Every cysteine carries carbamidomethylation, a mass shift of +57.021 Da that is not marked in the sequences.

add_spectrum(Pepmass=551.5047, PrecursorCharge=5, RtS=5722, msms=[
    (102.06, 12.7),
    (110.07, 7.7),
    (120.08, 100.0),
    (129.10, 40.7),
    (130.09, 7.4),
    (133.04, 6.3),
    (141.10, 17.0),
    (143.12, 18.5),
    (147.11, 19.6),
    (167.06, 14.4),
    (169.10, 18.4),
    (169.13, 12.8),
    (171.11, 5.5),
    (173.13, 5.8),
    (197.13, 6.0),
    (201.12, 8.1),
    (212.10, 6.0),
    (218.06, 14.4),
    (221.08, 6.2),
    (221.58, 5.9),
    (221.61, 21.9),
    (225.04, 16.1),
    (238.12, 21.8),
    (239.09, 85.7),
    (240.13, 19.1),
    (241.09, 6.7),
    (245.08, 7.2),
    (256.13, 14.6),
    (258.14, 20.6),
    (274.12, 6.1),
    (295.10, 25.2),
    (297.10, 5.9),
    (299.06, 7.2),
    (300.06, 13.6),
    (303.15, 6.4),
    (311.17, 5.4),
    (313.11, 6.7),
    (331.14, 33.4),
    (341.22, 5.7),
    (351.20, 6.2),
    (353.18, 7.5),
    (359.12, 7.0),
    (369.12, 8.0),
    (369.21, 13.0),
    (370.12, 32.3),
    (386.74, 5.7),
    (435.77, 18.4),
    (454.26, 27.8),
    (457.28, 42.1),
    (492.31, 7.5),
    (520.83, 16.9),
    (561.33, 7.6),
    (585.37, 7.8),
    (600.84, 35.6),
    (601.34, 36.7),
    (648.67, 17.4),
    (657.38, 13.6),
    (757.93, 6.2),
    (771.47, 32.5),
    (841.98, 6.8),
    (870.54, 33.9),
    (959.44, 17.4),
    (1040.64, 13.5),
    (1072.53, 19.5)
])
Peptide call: KEPVFNDELPASILCGIVSVKPNVK - near certain, 99%
Theoretical neutral mass: 2752.4833 Da
Precursor mass error: +1.4 ppm
Explained intensity: 69%
Bonds covered: 14 of 24
Protein's organism: Homo sapiens
Peak labels:
m/z 102.06: Imm-E
m/z 120.08: Imm-F
m/z 129.10: y1-H2O
m/z 130.09: y1-NH3
m/z 133.04: Imm-C(cam)
m/z 143.12: internal GI-CO
m/z 147.11: y1
m/z 169.10: b3-H2O 2+
m/z 169.13: internal PV-CO
m/z 171.11: internal GI
m/z 173.13: internal SI-CO
m/z 197.13: internal PV
m/z 201.12: internal SI
m/z 212.10: internal PN
m/z 218.06: internal CG
m/z 238.12: internal PAS-H2O
m/z 240.13: b2-H2O
m/z 245.08: internal DE
m/z 256.13: internal PAS
m/z 258.14: b2
m/z 274.12: internal LC
m/z 311.17: internal PNV
m/z 331.14: internal LCG
m/z 359.12: internal NDE
m/z 369.21: internal LPAS
m/z 435.77: y8 2+
m/z 454.26: b4
m/z 457.28: y4
m/z 492.31: y9 2+
m/z 520.83: y10 2+
m/z 561.33: y16 3+
m/z 585.37: y5
m/z 600.84: y11 2+
m/z 601.34: b5
m/z 657.38: y12 2+
m/z 771.47: y7
m/z 870.54: y8
m/z 959.44: b8
m/z 1040.64: y10
m/z 1072.53: b9

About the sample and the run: The sample is from Homo sapiens. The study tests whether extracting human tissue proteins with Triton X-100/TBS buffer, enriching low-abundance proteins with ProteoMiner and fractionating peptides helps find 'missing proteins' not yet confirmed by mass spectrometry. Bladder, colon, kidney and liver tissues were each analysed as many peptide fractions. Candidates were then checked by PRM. Recorded for this sample: material: liver tissue; method: LC-MS/MS, Q Exactive HF. Enzyme: trypsin. Fragmentation used: HCD.